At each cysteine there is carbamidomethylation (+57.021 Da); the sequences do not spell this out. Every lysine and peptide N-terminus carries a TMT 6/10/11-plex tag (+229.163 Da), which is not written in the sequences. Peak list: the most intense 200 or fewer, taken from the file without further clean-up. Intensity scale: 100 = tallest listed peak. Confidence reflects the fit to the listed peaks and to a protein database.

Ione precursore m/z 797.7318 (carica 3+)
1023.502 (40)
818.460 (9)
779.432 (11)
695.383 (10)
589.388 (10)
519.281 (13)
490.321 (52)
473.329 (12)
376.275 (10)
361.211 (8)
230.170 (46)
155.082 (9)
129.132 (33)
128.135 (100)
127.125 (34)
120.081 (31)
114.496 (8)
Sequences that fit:
  MASFLEDPGTFDDFVNK (prob. 0.90)
Modified residues: only the fixed ones
Chemical formula: C103[13C]8H165N21[15N]2O33S
Explained intensity: 91%
Bond coverage: 7 of 16
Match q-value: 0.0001
Protein match: Sulfotransferase (sult2st3, A4FUP0)
Position in protein: 137-153
Taxon: Danio rerio
Neutral mass: 2390.174 Da
Stretches of unproven order: A2-S3, F4-L5, E6-D7, P8-F14
Identified fragments:
y1	376.275
y2	490.321
y3	589.388
b1	361.211
b3	519.281
b5	779.432
b7	1023.502
internal PG	155.082
immonium F	120.081
intact tag	230.170
reporter	127.125
reporter	128.135
reporter	129.132

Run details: Species: Danio rerio. The sample: material: liver; time: 21 days exposure. Protease: trypsin. The instrument used was Q Exactive.